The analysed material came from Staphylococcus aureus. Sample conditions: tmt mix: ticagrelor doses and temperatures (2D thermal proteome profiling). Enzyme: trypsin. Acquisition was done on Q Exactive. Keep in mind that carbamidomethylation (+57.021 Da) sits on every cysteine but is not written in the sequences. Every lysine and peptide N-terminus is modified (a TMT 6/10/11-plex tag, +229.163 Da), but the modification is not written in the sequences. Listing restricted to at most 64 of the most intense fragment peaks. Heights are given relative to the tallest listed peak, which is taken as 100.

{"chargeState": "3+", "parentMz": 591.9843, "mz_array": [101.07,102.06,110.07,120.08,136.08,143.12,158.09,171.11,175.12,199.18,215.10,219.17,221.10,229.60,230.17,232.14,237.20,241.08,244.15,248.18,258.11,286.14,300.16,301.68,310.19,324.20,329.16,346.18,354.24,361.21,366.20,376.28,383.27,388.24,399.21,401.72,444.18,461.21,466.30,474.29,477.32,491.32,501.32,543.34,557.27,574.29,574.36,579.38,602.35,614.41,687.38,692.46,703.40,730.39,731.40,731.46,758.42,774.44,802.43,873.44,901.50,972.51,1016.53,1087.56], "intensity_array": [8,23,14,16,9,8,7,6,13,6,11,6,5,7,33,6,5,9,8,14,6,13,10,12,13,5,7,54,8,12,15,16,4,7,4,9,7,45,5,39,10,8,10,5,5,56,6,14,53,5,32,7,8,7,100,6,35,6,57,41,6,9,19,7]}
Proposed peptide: MLQEAVDALIDNGR
Estimated confidence: secure, 99%
PTMs: only the fixed ones | Molecular formula: C72[13C]4H129N20[15N]O25S | Precursor error: +1.0 ppm | Share of listed intensity explained: 73% | Bond coverage: 13 of 13 | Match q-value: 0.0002 | Measured neutral mass: 1772.931 Da
Ion assignments: y(1) 175.12, y(2) 232.14, y(3) 346.18, y(4) 461.21, y(5) 574.29, y(6) 687.38, y(7) 758.42, y(8) 873.44, y(9) 972.51, b(1) 361.21, b(2) 474.29, b(3) 602.35, b(4) 731.40, b(5) 802.43, b(6) 901.50, b(7) 1016.53, b(8) 1087.56, y(1)-NH3 158.09, y(3)-NH3 329.16, y(4)-NH3 444.18, y(5)-NH3 557.27, a(3) 574.36, a(4) 703.40, a(5) 774.44, internal AV-CO 143.12, internal AV 171.11, internal VD 215.10, internal QE 258.11, internal AVD 286.14, internal EAV 300.16, immonium Q 101.07, immonium E 102.06, intact tag 230.17